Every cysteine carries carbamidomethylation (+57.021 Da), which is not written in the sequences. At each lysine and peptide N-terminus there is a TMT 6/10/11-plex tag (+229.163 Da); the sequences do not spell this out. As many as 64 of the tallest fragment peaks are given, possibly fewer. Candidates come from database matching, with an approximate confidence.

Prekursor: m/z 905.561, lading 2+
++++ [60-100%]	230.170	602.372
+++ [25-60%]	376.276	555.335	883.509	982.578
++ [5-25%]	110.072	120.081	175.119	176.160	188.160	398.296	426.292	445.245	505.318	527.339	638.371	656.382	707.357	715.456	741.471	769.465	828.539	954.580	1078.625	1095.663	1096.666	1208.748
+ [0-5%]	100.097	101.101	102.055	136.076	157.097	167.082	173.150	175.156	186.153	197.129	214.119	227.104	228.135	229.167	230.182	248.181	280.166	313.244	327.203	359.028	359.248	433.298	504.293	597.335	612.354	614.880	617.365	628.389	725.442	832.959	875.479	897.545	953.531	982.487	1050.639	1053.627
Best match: PVETLNVIIPEK
Confidence in the match: almost certain, 99%
Close rivals: none close
PTMs: only the fixed ones
Elemental formula: C78[13C]8H146N16[15N]2O23
Theoretical neutral mass: 1809.1017 Da
Explained intensity: 80%
Protein: Ryanodine receptor 1 (Ryr1, E9PZQ0)
Position in protein: 2740-2751
Observed mass: 1809.107 Da
Order not shown by the fragments: P1-V2
Interpreted peaks:
* 102.055 = imm E
* 214.119 = int. NV
* 227.104 = int. PE
* 228.135 = int. LN
* 230.170 = whole tag
* 327.203 = int. LNV
* 359.248 = y1-NH3
* 376.276 = y1
* 398.296 = a2
* 426.292 = b2
* 505.318 = y2
* 527.339 = a3
* 555.335 = b3
* 602.372 = y3
* 628.389 = y9++
* 638.371 = b4-H2O
* 656.382 = b4
* 715.456 = y4
* 741.471 = a5
* 769.465 = b5
* 828.539 = y5
* 883.509 = b6
* 954.580 = a7
* 982.578 = b7
* 1095.663 = b8
* 1096.666 = b8 13C
* 1208.748 = b9

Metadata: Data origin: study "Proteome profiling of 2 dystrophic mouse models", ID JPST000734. Organism: Mus musculus. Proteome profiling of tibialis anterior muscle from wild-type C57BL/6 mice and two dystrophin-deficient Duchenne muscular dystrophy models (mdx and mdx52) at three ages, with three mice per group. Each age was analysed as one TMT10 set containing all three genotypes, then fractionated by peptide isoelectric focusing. Peptides were generated by digestion with trypsin. Fragmentation by HCD; spectra measured on Q Exactive.